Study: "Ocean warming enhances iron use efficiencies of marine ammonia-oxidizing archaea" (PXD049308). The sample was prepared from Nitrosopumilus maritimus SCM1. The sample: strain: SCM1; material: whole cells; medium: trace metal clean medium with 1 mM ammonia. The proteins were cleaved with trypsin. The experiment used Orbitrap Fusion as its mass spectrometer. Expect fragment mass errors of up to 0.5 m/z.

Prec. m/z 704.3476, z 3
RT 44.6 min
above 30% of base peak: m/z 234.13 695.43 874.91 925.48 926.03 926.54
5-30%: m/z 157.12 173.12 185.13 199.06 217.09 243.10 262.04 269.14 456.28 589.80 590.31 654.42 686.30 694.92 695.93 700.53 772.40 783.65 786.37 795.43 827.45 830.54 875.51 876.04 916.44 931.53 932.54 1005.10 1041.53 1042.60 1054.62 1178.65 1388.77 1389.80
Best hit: NFTC[+57.0215]SLPLHTIDEINSHL (90%)
PTMs: carbamidomethylation on C4; Molecular formula: C92H143N25O30S; Error: +2.7 ppm; Matched intensity: 46%; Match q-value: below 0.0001; Protein match: Spermatogenesis-associated protein 20-like TRX domain-containing protein (Nmar_1191, A9A5T2); Protein positions: 658-675; Taxon: Nitrosopumilus maritimus; Stretches of unproven order: N1-F2, C4-L6, P7-L8, T10-I11, E13-S16, H17-L18
Interpreted peaks: 234.13 (a2) | 262.04 (b2) | 269.14 (y2) | 589.80 (y10^2+) | 694.92 (y12^2+) | 700.53 (b12^2+) | 786.37 (y14-NH3^2+ or y14-H2O^2+) | 827.45 (y7) | 874.91 (y15^2+) | 916.44 (b8-NH3 or y16-H2O^2+) | 925.48 (y16^2+) | 1041.53 (y9) | 1042.60 (y9 isotope) | 1178.65 (y10) | 1388.77 (y12) | 1389.80 (y12 isotope)